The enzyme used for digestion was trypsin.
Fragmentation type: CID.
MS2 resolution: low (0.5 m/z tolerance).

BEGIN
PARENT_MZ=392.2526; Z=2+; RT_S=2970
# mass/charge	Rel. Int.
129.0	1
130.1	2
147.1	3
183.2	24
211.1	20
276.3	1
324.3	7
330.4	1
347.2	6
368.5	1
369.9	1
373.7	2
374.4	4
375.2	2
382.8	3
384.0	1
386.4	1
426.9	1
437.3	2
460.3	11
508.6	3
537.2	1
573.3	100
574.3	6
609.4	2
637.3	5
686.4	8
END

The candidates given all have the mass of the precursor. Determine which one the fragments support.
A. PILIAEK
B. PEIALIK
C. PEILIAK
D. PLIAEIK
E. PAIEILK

Option A: PILIAEK.

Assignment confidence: 99%
Identified fragments: y1 (147.1) | y3 (347.2) | y4 (460.3) | y5 (573.3) | y6 (686.4) | b2 (211.1) | b3 (324.3) | b4 (437.3) | b6 (637.3) | a2 (183.2) | y5+i (574.3)